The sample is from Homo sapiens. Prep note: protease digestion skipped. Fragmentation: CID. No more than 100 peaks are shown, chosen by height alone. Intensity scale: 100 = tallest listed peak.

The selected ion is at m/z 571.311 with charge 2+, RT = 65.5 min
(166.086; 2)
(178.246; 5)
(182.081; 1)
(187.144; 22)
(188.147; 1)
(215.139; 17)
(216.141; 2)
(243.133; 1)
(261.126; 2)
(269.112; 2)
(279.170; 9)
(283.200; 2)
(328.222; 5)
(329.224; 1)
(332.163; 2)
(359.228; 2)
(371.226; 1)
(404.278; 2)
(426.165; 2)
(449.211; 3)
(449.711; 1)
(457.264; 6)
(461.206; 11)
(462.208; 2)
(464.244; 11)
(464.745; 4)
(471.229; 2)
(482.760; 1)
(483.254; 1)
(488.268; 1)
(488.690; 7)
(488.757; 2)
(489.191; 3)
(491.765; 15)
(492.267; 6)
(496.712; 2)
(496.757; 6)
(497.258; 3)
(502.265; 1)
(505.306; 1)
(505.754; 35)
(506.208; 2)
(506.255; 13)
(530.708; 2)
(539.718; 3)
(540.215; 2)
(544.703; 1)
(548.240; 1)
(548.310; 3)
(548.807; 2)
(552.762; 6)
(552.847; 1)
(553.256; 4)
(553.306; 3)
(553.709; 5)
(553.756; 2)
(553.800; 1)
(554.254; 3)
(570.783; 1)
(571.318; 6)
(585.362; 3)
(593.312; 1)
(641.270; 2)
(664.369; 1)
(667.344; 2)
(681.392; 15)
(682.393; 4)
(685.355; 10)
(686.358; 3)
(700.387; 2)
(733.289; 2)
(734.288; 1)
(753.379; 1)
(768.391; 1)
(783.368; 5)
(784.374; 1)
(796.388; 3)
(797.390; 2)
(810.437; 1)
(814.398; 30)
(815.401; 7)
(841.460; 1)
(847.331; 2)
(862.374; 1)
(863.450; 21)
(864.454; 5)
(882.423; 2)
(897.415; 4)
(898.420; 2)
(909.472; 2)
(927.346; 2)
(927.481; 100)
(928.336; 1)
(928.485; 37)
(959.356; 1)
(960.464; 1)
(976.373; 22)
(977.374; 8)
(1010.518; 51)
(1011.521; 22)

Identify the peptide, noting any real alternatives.
TLLEKDYFL
Assignment confidence: 99%

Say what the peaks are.
a2 187.144, a2 isotope 188.147, b2 215.139, b2 isotope 216.141, LE internal 243.133, y2 279.170, b3 328.222, b3 isotope 329.224, LEK internal 371.226, DYF internal 426.165, b4 457.264, y7++ 464.244, y7++ isotope 464.745, b8-H2O++ 496.757, b8-H2O++ isotope 497.258, b5 585.362, y5-H2O 667.344, y5 685.355, y5 isotope 686.358, b6 700.387, y6-H2O 796.388, y6-H2O isotope 797.390, y6 814.398, y6 isotope 815.401, b7 863.450, b7 isotope 864.454, y7-H2O 909.472, y7 927.481, y7 isotope 928.485, b8 1010.518, b8 isotope 1011.521

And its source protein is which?
Serine/threonine-protein phosphatase 4 regulatory subunit 1 (PPP4R1, Q8TF05), residues 892 to 900.

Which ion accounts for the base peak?
m/z 927.481 is labelled y7, which refers to the last 7 residues (LEKDYFL), charge 1+.